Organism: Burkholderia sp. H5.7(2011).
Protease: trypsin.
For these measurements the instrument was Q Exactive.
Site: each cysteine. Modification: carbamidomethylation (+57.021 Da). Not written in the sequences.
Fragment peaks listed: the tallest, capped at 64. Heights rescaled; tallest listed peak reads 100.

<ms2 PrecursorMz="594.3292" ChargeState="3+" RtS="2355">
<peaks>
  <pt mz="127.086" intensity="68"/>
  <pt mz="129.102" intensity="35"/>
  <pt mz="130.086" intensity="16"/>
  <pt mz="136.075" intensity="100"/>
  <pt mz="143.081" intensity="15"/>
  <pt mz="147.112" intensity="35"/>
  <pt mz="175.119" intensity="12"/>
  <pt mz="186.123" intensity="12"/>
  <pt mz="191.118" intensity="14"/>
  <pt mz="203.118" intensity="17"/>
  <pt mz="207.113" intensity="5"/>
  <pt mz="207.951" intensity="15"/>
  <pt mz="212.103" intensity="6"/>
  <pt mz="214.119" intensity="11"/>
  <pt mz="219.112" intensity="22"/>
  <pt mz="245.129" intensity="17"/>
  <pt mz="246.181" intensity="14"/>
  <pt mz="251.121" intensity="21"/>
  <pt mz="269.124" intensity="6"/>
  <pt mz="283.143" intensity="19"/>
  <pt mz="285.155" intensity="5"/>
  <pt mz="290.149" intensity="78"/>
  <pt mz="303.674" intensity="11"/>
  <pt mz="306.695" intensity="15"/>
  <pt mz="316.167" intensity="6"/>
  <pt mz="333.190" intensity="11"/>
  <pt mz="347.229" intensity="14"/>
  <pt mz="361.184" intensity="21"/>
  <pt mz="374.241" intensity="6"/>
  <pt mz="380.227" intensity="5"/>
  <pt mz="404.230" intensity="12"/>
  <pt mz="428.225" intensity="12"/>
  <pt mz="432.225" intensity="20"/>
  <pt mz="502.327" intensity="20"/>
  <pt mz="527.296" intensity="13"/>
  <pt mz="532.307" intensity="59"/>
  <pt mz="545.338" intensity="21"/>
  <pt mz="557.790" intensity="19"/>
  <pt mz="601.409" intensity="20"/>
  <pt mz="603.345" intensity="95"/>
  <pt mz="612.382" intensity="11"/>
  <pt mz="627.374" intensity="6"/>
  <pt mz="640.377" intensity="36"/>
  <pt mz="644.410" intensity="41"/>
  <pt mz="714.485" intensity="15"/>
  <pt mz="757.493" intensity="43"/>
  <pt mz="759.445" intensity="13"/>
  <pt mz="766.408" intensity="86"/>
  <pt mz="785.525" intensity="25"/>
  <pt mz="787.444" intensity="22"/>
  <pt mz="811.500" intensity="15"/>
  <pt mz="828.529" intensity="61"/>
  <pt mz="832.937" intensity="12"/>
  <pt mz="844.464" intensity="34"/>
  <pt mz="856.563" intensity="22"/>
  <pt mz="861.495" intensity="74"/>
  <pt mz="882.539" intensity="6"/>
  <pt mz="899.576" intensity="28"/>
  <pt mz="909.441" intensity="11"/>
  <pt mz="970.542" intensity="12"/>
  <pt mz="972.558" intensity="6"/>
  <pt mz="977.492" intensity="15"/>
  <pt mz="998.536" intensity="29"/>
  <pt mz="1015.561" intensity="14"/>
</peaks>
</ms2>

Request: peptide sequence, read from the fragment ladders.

Precursor (3+) at m/z 594.3292: neutral mass 1779.966 Da.

y series | from C-terminus | start H2O + H+ (19.018):
y1 147.112: +128.094 = K
y2 246.181: +99.069 = V
y3 347.229: +101.048 = T
y5 532.307: +185.078 = possibly A + N, or G + Q (order not shown)
y6 603.345: +71.038 = A
y7 766.408: +163.063 = Y
Going from the last y ion to the whole peptide (MH+): 1014.57 = a gap that this step does not resolve

b ladder, read from the N-terminal end, beginning with a proton (1.007):
b ion 428.225: +427.218 = a gap that this step does not resolve
b ion 527.296: +99.071 = V
b ion 640.377: +113.081 = L/I
b ion 787.444: +147.067 = F
b ion 844.464: +57.020 = G
b ion 1015.561: +171.097 = K(+43.01)

Reading, N- to C-terminus: <gap 427.218>VLFGK(carb)YA<gap 185.078>TVK (unresolved stretches are given as masses). Leu and Ile weigh the same, so both are written L.

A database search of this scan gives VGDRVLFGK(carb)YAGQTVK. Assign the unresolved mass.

- VGDR: calculated 427.218, observed 427.218
- GQ: calculated 185.080, observed 185.078
Whole peptide: calculated 1779.963 Da, measured 1779.966.

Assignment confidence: 90%
Fragment ions: 129.102 a2 | 130.086 y1-NH3 | 136.075 imm Y | 147.112 y1 | 246.181 y2 | 347.229 y3 | 428.225 b4 | 527.296 b5 | 532.307 y5 | 603.345 y6 | 612.382 a6 | 640.377 b6 | 759.445 a7 | 766.408 y7 | 787.444 b7 | 832.937 y15-NH3++ | 844.464 b8 | 998.536 b9-NH3 | 1015.561 b9